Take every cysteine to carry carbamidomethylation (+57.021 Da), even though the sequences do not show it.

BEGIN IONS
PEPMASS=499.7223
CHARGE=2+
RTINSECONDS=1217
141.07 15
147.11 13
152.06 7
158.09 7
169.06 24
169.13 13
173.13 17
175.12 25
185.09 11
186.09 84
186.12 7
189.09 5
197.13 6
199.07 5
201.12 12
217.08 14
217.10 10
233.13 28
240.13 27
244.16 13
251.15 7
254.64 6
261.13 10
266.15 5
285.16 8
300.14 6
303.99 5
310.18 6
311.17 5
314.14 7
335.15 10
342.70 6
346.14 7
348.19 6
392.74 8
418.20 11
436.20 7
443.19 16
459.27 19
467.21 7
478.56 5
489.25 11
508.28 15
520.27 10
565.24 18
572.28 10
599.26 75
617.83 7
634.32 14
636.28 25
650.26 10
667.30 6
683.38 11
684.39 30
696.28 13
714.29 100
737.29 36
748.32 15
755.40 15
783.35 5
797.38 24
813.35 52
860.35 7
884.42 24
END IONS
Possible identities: {"ANVDTYCR": "98%"}
Molecular formula: C40H63N13O15S; Calculated monoisotopic mass: 997.4287 Da; Share of listed intensity explained: 39%; Backbone bonds with an ion: 5 of 7
Ions assigned: {"714.29": "y5", "186.09": "b2", "599.26": "y4", "813.35": "y6", "175.12": "y1", "169.06": "b2-NH3", "696.28": "y5-H2O", "335.15": "y2", "285.16": "b3", "158.09": "a2", "300.14": "y4++"}
Another precursor seems to contribute: LSYNTASNK, charge 2, m/z 499.25; its peaks: y1 147.11, b2 201.12, y3 348.19, y5 520.27, y6 634.32, y7 797.38, y8 884.42

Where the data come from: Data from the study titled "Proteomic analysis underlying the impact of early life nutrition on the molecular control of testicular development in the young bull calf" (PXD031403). The sample derives from Bos taurus. Experimental condition: material: testes parenchyma. The sample was digested using trypsin. Acquisition details: instrument Q Exactive, fragmentation HCD.